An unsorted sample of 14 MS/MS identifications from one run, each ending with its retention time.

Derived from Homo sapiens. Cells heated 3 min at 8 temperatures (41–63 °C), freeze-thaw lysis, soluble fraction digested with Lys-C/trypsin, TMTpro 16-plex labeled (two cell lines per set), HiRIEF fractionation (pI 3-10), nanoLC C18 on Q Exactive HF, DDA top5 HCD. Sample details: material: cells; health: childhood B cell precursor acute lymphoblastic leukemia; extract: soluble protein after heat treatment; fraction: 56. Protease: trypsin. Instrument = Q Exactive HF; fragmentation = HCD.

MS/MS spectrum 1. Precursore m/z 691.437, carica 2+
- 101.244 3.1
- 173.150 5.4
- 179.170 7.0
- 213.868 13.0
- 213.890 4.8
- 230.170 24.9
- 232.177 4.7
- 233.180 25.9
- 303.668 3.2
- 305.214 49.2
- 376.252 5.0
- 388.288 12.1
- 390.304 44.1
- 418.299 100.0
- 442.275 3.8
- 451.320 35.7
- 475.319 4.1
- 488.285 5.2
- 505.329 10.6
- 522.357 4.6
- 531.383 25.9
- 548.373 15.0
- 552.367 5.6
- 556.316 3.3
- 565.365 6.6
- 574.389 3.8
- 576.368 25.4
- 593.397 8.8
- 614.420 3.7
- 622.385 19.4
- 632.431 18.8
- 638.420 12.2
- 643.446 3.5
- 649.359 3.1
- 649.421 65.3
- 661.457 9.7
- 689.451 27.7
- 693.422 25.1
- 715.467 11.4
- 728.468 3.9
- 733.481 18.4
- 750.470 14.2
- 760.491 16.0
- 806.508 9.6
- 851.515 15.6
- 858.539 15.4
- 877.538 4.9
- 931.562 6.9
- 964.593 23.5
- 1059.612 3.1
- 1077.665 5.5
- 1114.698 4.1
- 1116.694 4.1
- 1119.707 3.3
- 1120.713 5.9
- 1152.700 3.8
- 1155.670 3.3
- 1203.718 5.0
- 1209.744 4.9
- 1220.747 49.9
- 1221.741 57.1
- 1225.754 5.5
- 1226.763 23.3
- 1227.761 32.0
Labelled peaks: 418.299 b1; 305.214 tag ion; 390.304 a1; 451.320 y1; 689.451 b4; 576.368 b3; 693.422 y4; 622.385 y3; 760.491 b5; 548.373 a3; 505.329 b2; 661.457 a4; 806.508 y5; 931.562 b7; 565.365 y2; 877.538 y6
Hits:
* [TMTpro]-LSAIAGNK[TMTpro] - confident, 99%
tR = 34.8 min

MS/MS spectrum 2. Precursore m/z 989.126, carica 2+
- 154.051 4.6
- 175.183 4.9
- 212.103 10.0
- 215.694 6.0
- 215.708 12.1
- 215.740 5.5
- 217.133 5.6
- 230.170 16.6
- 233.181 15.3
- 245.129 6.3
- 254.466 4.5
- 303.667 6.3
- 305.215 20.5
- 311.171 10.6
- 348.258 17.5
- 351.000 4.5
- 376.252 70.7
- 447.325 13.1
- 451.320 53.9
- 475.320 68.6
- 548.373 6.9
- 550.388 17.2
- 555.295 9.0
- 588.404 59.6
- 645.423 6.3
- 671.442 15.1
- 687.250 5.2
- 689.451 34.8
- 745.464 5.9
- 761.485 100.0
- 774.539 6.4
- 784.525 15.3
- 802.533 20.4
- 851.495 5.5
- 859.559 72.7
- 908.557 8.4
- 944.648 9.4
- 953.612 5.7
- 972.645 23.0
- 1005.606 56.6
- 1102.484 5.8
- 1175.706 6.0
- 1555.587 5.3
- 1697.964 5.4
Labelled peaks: 761.485 y4; 859.559 b6; 376.252 b1; 475.320 b2; 588.404 b3; 1005.606 y6; 451.320 y1; 689.451 b4; 972.645 b7; 305.215 tag ion; 802.533 b5; 348.258 a1; 550.388 y2; 784.525 b5-H2O; 671.442 b4-H2O; 447.325 a2; 311.171 int(PNV); 212.103 int(PN); 944.648 a7; 555.295 int(PFPNV); 908.557 y5; 774.539 a5; 245.129 int(PF); 1175.706 y8; 217.133 int(PF-CO)
Hits:
* [TMTpro]-AVITIGIPFPNVK[TMTpro] - confident, 99%
tR = 54.8 min

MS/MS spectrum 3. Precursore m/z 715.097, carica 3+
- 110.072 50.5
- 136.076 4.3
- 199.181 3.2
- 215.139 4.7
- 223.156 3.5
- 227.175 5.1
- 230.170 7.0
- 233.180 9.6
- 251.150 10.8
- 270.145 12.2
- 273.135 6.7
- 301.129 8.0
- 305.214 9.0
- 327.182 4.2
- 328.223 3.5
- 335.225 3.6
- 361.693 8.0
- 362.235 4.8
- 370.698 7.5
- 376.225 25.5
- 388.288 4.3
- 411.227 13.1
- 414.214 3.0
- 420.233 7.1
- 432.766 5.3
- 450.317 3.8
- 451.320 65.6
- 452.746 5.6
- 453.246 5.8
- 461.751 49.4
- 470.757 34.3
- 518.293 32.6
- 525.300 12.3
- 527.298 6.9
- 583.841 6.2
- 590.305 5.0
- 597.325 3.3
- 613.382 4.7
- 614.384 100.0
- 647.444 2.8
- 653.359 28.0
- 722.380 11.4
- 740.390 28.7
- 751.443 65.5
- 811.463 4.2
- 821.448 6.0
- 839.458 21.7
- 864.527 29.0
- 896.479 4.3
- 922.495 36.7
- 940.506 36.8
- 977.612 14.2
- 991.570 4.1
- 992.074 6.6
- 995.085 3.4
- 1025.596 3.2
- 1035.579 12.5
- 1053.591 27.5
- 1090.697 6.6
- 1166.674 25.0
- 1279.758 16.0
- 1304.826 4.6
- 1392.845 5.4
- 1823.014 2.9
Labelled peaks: 614.384 y2; 451.320 y1; 751.443 y3; 110.072 imm. H; 940.506 b6; 922.495 b6-H2O; 864.527 y4; 740.390 b4; 653.359 b3; 1053.591 b7; 376.225 y3(2+); 1166.674 b8; 839.458 b5; 1279.758 b9; 977.612 y5; 1035.579 b7-H2O; 525.300 b2; 722.380 b4-H2O; 251.150 int(LH); 305.214 tag ion; 301.129 int(HY); 527.298 int(LLHY); 273.135 int(HY-CO); 1090.697 y6; 821.448 b5-H2O; 1392.845 b10; 432.766 y4(2+); 227.175 int(LL); 362.235 b1; 215.139 int(TL); 1304.826 y8; 136.076 imm. Y; 811.463 a5; 223.156 int(LH-CO); 328.223 int(TLL); 1025.596 a7; 199.181 int(LL-CO); 414.214 int(LHY)
Hits:
* [TMTpro]-GYQSVTLLLLHYK[TMTpro] - confident, 99%
tR = 49.4 min

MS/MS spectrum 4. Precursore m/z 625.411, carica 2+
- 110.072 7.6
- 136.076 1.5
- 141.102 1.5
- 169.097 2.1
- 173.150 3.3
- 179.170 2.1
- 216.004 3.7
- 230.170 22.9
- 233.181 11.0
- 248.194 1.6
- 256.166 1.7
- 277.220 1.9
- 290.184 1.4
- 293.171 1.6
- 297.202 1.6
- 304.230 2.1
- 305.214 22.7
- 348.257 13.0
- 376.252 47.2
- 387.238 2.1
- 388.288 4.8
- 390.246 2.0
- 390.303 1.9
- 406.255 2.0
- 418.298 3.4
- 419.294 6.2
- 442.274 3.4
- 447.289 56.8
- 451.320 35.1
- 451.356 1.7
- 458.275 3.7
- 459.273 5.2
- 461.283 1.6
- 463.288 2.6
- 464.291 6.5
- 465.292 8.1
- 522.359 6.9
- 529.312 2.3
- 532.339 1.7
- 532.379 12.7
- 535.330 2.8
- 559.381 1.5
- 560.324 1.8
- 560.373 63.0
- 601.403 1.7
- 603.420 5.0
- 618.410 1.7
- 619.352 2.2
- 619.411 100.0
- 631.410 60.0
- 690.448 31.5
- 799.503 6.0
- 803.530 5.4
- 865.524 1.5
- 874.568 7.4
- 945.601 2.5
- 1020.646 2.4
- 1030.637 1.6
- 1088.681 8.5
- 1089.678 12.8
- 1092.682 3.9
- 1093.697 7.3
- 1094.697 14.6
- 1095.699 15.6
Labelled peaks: 619.411 y3; 560.373 b3; 631.410 b4; 447.289 b2; 376.252 b1; 451.320 y1; 690.448 y4; 305.214 tag ion; 348.257 a1; 532.379 a3; 874.568 y6; 522.359 y2; 419.294 a2; 799.503 b6; 803.530 y5; 603.420 a4; 169.097 int(AP); 256.166 int(ALA); 601.403 y3-H2O; 141.102 int(AP-CO)
Hits:
* [TMTpro]-AALAPAK[TMTpro] - confident, 99%
tR = 29.3 min

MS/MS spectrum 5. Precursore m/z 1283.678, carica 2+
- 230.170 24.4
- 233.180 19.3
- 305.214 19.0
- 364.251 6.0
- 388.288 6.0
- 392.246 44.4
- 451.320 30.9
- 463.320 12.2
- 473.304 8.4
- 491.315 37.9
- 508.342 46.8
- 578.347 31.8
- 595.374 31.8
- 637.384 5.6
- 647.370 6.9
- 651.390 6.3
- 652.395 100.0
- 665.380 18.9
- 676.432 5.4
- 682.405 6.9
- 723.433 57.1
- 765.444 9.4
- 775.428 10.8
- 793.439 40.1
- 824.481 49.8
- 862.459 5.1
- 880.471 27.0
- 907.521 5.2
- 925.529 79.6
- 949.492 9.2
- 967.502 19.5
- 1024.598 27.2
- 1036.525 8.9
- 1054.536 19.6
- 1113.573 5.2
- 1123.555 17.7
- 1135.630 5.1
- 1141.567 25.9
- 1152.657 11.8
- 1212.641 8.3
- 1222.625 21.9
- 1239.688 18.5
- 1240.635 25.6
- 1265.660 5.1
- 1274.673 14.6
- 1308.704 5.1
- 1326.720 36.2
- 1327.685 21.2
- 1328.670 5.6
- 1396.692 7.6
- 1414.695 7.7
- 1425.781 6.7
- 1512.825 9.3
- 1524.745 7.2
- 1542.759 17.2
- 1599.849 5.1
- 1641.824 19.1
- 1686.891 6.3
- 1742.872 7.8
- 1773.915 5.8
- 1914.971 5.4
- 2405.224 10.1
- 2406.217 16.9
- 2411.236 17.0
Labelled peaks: 652.395 y4; 925.529 y7; 723.433 y5; 824.481 y6; 508.342 y2; 392.246 b1; 793.439 b5; 491.315 b2; 1326.720 y11; 595.374 y3; 578.347 b3; 451.320 y1; 1024.598 y8; 880.471 b6; 1141.567 b9; 1240.635 b10; 1222.625 b10-H2O; 1054.536 b8; 967.502 b7; 1641.824 b14; 305.214 tag ion; 665.380 b4; 1239.688 y10; 1123.555 b9-H2O; 1542.759 b13; 1274.673 precursor-H2O(2+); 463.320 a2; 1152.657 y9; 775.428 b5-H2O; 765.444 a5; 1512.825 y13; 949.492 b7-H2O; 1036.525 b8-H2O; 473.304 b2-H2O; 1212.641 a10; 1742.872 b15; 1414.695 b12; 1396.692 b12-H2O; 1524.745 b13-H2O; 647.370 b4-H2O; 1425.781 y12; 1686.891 y15; 364.251 a1; 1773.915 y16; 637.384 a4; 1914.971 b17; 907.521 y7-H2O; 1113.573 a9; 1135.630 y9-NH3; 1599.849 y14; 862.459 b6-H2O; 1308.704 y11-H2O
Hits:
* [TMTpro]-SVSSQSSSSVSSQVTTAGSGK[TMTpro] - confident, 99%
tR = 27.6 min

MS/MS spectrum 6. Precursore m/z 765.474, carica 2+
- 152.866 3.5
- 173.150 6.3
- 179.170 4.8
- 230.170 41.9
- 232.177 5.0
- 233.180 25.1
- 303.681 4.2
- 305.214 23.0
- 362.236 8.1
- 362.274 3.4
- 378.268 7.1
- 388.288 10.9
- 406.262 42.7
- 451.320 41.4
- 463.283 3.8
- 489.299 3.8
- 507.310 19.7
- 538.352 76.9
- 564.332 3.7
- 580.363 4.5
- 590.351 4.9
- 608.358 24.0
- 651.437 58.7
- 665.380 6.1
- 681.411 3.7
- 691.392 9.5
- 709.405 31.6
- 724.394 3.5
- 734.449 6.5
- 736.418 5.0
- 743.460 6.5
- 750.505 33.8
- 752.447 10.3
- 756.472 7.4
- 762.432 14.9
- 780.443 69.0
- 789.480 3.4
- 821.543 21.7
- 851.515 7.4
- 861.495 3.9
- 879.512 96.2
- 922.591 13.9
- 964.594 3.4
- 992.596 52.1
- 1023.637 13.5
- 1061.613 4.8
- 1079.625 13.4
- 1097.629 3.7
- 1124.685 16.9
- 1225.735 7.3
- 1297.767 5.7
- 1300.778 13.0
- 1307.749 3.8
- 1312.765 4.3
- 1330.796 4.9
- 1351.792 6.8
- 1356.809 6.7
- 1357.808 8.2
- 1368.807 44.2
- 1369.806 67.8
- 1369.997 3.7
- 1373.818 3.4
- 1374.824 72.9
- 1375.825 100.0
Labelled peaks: 879.512 b6; 538.352 y2; 780.443 b5; 651.437 y3; 992.596 b7; 406.262 b1; 451.320 y1; 750.505 y4; 709.405 b4; 608.358 b3; 305.214 tag ion; 821.543 y5; 507.310 b2; 1124.685 y8; 762.432 b5-H2O; 922.591 y6; 1023.637 y7; 1079.625 b8; 752.447 a5; 691.392 b4-H2O; 851.515 a6; 756.472 precursor-H2O(2+); 378.268 a1; 590.351 b3-H2O; 1061.613 b8-H2O; 580.363 a3; 861.495 b6-H2O; 489.299 b2-H2O; 681.411 a4; 964.594 a7
Hits:
* [TMTpro]-TTTTAVISK[TMTpro] - confident, 99%
tR = 30.9 min

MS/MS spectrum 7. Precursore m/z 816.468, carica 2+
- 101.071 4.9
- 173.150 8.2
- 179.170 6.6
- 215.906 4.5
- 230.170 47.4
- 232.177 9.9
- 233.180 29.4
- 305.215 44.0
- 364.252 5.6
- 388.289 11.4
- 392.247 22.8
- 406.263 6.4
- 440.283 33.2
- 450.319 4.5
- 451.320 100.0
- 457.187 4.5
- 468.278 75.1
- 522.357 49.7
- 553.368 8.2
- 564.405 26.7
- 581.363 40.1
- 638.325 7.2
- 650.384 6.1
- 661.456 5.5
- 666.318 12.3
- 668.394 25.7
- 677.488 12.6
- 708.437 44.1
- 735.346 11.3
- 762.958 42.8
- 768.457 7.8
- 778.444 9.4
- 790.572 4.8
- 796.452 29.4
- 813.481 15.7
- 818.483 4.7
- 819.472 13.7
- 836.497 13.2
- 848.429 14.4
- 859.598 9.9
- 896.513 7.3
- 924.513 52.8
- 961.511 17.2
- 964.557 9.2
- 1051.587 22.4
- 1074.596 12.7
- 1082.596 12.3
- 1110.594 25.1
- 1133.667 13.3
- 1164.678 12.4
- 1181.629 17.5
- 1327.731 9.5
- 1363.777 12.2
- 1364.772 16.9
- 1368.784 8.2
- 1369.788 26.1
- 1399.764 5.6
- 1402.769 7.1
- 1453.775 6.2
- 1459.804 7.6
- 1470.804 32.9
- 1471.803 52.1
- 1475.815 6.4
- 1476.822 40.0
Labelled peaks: 451.320 y1; 468.278 b1; 924.513 b5; 522.357 y2; 708.437 y3; 305.215 tag ion; 581.363 b2; 440.283 a1; 796.452 b4; 668.394 b3; 1110.594 b6; 1051.587 y6; 1181.629 b7; 819.472 y4-NH3; 836.497 y4; 1164.678 y7; 1082.596 a6; 778.444 b4-H2O; 964.557 y5; 553.368 a2; 768.457 a4; 896.513 a5; 650.384 b3-H2O; 101.071 imm. Q; 818.483 y4-H2O
Hits:
* [TMTpro]-YLSQQWAK[TMTpro] - fairly confident, 90%
tR = 37.4 min

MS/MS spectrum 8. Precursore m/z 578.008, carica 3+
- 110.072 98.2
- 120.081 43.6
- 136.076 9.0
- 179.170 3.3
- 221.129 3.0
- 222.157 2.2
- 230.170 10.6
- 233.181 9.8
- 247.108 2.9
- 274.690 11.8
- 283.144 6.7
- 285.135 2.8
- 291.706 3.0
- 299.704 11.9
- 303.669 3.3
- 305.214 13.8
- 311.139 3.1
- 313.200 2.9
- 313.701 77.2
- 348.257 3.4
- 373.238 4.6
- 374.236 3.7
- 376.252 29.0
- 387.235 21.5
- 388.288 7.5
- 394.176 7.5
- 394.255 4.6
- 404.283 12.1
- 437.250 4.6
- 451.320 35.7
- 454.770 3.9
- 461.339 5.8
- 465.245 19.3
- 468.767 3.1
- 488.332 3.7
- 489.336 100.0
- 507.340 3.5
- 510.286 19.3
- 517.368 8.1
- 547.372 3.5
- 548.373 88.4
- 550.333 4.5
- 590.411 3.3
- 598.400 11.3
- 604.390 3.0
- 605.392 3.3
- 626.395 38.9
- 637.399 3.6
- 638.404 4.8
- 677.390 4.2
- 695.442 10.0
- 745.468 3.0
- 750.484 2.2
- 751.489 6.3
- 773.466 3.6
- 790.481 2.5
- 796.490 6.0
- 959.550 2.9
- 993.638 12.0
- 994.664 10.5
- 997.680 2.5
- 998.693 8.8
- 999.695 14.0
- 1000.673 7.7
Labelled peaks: 489.336 b2; 110.072 imm. H; 548.373 y2; 313.701 b3(2+); 120.081 imm. F; 626.395 b3; 451.320 y1; 376.252 b1; 387.235 b4(2+); 510.286 b6-H2O(2+); 305.214 tag ion; 274.690 y2(2+); 598.400 a3; 695.442 y3; 136.076 imm. Y; 283.144 int(FY-CO); 796.490 y4; 461.339 a2; 773.466 b4; 348.257 a1; 468.767 b5(2+); 311.139 int(FY); 745.468 a4; 959.550 y5; 285.135 int(HF)
Hits:
* [TMTpro]-ALHFYTFPK[TMTpro] - confident, 99%
tR = 40.0 min

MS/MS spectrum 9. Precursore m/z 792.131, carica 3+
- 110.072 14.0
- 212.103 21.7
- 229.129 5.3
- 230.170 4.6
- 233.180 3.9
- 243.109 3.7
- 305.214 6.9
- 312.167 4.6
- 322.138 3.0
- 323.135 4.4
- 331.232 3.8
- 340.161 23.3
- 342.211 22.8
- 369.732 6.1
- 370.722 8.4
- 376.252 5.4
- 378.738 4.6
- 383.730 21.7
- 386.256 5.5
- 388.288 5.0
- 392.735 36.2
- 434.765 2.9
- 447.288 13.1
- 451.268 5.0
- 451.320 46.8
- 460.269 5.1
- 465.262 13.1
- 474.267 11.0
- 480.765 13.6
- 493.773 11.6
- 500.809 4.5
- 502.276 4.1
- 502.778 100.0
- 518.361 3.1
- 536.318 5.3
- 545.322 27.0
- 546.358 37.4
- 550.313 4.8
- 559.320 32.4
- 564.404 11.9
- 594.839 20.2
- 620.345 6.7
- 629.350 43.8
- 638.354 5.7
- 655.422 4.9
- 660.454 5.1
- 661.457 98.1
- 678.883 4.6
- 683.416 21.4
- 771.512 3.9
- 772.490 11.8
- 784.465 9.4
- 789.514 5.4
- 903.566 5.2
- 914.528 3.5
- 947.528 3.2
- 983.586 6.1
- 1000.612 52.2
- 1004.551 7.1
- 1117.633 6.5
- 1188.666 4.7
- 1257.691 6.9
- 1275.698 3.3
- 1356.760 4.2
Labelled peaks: 502.778 b7(2+); 661.457 y3; 1000.612 y6; 451.320 y1; 629.350 b10-H2O(2+); 546.358 b3; 392.735 b5(2+); 559.320 b8(2+); 340.161 int(PNQ); 342.211 b4(2+); 212.103 int(PN); 383.730 b5-H2O(2+); 683.416 b4; 594.839 b9(2+); 110.072 imm. H; 447.288 b2; 465.262 b6-H2O(2+); 564.404 y2; 772.490 y4-NH3; 493.773 b7-H2O(2+); 474.267 b6(2+); 784.465 b5; 1004.551 b7; 305.214 tag ion; 1257.691 b10-H2O; 1117.633 b8; 983.586 y6-NH3; 638.354 b10(2+); 789.514 y4; 376.252 b1; 903.566 y5; 655.422 a4; 550.313 b8-H2O(2+); 1188.666 b9; 678.883 b11-H2O(2+); 500.809 y6(2+); 1356.760 b11-H2O; 331.232 y3(2+); 243.109 int(NQ); 1275.698 b10; 947.528 b6; 518.361 a3; 322.138 int(TYG)
Hits:
* [TMTpro]-AAVHTYGIASVPNQPLK[TMTpro] - confident, 99%
tR = 35.4 min

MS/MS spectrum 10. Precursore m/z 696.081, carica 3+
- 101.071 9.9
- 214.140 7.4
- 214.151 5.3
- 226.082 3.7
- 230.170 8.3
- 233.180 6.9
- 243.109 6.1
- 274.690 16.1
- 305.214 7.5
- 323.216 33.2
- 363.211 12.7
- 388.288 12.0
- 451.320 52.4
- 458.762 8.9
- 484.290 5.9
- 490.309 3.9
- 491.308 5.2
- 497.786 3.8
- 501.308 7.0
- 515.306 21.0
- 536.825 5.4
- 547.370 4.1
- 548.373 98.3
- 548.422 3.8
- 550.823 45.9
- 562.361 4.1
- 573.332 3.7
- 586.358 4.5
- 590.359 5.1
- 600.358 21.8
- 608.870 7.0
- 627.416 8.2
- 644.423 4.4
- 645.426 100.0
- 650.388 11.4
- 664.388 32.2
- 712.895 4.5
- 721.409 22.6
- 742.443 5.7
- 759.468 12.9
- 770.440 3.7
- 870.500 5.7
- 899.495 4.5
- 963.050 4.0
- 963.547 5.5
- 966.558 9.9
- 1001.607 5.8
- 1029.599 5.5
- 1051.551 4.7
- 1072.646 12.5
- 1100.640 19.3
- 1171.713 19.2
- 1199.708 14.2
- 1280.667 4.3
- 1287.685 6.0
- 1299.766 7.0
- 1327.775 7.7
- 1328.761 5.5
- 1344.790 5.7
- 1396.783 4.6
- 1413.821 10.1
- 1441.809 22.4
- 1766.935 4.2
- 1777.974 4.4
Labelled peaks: 645.426 y3; 548.373 y2; 451.320 y1; 550.823 b7(2+); 323.216 y3(2+); 664.388 b9(2+); 721.409 b10(2+); 1441.809 b10; 600.358 b8(2+); 515.306 b6(2+); 1100.640 b7; 1171.713 a8; 274.690 y2(2+); 1199.708 b8; 759.468 y4; 1072.646 a7; 1413.821 a10; 101.071 imm. Q; 458.762 b5(2+); 627.416 y3-H2O; 1327.775 b9; 305.214 tag ion; 1299.766 a9; 243.109 int(QN); 1001.607 a6; 870.500 y5-NH3; 742.443 y4-NH3; 1029.599 b6; 590.359 b2; 712.895 b10-NH3(2+); 899.495 b5-NH3; 562.361 a2; 573.332 b2-NH3
Hits:
* [TMTpro]-REPQTLAVQNPPK[TMTpro] - confident, 99%
tR = 26.9 min

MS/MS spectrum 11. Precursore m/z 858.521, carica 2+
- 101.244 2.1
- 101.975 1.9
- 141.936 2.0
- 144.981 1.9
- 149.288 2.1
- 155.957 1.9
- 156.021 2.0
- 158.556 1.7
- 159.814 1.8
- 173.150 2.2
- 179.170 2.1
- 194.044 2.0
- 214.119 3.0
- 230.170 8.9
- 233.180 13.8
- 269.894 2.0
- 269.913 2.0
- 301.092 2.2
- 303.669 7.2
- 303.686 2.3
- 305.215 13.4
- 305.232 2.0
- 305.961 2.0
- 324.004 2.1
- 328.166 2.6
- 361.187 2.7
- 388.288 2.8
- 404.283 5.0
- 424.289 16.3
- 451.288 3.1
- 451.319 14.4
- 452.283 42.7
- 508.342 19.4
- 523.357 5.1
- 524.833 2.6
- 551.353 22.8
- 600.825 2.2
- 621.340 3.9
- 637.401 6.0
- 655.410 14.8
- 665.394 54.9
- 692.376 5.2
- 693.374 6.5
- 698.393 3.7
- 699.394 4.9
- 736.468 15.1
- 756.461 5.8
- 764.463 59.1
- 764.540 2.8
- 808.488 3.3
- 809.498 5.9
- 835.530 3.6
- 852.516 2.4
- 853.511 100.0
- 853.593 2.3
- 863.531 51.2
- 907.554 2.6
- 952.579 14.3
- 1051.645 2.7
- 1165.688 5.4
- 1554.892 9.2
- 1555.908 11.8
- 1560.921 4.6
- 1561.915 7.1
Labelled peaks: 853.511 y5; 764.463 b4; 665.394 b3; 863.531 b5; 452.283 b1; 551.353 b2; 508.342 y2; 424.289 a1; 736.468 a4; 655.410 y3; 451.319 y1; 952.579 y6; 305.215 tag ion; 637.401 a3; 756.461 y4; 1165.688 y8; 523.357 a2; 214.119 int(VN); 1051.645 y7
Hits:
* [TMTpro]-FVNVVPTFGK[TMTpro] - confident, 99%
tR = 49.6 min

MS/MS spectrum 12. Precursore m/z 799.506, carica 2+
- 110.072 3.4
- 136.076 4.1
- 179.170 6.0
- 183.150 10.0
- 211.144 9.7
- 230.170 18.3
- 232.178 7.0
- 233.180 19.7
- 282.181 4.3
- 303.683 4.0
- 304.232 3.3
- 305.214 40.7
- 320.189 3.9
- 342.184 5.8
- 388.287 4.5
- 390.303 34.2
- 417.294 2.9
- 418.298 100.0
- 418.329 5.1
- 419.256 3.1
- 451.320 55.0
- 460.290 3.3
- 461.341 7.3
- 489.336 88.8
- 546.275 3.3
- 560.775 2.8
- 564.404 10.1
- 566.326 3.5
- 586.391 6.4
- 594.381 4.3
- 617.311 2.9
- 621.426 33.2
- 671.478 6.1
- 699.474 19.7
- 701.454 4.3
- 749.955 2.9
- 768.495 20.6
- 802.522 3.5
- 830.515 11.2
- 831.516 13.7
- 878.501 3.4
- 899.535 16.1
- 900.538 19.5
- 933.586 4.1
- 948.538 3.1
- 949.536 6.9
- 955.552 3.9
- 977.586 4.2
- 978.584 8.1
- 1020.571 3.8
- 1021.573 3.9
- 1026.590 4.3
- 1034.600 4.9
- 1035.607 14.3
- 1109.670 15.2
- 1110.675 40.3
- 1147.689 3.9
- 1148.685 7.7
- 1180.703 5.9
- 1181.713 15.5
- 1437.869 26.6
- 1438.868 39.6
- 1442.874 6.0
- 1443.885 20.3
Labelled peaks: 418.298 b1; 489.336 b2; 451.320 y1; 305.214 tag ion; 390.303 a1; 621.426 y3; 768.495 y4; 699.474 b4; 899.535 y5; 1109.670 y7; 830.515 b5; 564.404 y2; 183.150 int(PI-CO); 211.144 int(PI); 461.341 a2; 586.391 b3; 671.478 a4; 1180.703 y8; 342.184 int(PIM); 1034.600 b7; 282.181 int(API); 977.586 b6; 1147.689 b8; 802.522 a5; 546.275 int(PIMFG)
Hits:
* [TMTpro]-LAPIMFGIK[TMTpro] - confident, 99%
tR = 53.3 min

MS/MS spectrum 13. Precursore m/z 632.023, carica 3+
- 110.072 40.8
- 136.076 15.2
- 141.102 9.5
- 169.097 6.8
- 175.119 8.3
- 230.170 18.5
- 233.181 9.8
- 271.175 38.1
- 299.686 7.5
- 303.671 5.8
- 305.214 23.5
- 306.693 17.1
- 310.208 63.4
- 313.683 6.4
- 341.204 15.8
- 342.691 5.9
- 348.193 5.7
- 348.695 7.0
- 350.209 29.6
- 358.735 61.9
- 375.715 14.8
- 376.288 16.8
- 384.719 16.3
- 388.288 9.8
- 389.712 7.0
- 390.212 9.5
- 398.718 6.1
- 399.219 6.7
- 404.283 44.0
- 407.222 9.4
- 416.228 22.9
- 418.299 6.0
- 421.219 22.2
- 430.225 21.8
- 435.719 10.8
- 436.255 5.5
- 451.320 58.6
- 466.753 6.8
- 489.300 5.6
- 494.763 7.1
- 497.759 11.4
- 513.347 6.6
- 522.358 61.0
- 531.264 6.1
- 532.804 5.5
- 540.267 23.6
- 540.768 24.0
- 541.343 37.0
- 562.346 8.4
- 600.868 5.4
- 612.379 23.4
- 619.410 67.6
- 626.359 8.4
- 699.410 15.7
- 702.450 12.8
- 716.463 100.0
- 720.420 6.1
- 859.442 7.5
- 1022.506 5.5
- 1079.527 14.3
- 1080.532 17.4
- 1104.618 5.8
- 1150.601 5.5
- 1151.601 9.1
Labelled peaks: 716.463 y4; 619.410 y3; 310.208 y3(2+); 358.735 y4(2+); 522.358 y2; 451.320 y1; 404.283 b1; 110.072 imm. H; 271.175 b2(2+); 541.343 b2; 350.209 b4(2+); 540.768 b7(2+) 13C; 540.267 b7(2+); 305.214 tag ion; 612.379 b3; 421.219 b5-H2O(2+); 430.225 b5(2+); 1080.532 b7 13C; 306.693 b3(2+); 376.288 a1; 341.204 b4-H2O(2+); 699.410 b4; 136.076 imm. Y; 1079.527 b7; 141.102 int(PA-CO); 859.442 b5; 169.097 int(PA); 513.347 a2; 531.264 b7-H2O(2+); 1022.506 b6
Hits:
* [TMTpro]-VHASC[Carbamidomethyl]YGVPPAK[TMTpro] - confident, 99%
tR = 27.5 min

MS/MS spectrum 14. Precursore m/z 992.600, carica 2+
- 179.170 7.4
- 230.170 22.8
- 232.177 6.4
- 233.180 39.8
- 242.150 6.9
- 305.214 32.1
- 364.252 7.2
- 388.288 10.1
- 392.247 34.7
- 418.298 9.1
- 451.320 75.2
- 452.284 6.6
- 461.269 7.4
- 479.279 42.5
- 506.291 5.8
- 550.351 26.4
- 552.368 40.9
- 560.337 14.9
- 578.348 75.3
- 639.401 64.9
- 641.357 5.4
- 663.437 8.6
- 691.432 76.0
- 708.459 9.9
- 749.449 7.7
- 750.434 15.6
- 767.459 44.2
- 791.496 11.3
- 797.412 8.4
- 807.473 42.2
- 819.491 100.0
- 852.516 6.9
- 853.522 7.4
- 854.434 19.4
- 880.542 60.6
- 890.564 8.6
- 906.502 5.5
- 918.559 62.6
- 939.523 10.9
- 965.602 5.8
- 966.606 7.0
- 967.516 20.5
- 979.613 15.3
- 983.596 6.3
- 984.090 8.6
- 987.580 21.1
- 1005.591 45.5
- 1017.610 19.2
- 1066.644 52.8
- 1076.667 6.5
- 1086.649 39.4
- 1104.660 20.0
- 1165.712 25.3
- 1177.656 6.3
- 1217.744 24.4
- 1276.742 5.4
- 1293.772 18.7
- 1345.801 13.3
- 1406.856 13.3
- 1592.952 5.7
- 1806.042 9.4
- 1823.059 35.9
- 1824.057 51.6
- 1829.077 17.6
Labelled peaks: 819.491 b5; 691.432 b4; 578.348 b3; 451.320 y1; 639.401 y3; 918.559 b6; 880.542 y5; 1066.644 y7; 1005.591 b7; 767.459 y4; 479.279 b2; 552.368 y2; 1086.649 b8-H2O; 392.247 b1; 305.214 tag ion; 550.351 a3; 1165.712 y8; 1217.744 b9; 987.580 b7-H2O; 1104.660 b8; 1293.772 y9; 750.434 y4-NH3; 979.613 y6; 560.337 b3-H2O; 1406.856 y10; 1345.801 b10; 791.496 a5; 984.090 precursor-NH3(2+); 890.564 a6; 663.437 a4; 749.449 y4-H2O; 461.269 b2-H2O; 364.252 a1; 242.150 int(LQ); 1076.667 a8; 983.596 precursor-H2O(2+); 1592.952 y12; 1276.742 y9-NH3
Hits:
* [TMTpro]-SSVLQVSVLQSTK[TMTpro] - confident, 99%
Likely also present: [TMTpro]-SNYQGLPLPC[Carbamidomethyl]VK[TMTpro] (2+), giving 506.291 b2; 797.412 b4; 807.473 y4; 854.434 b5; 967.516 b6; 1017.610 y6; 1177.656 b8
tR = 44.0 min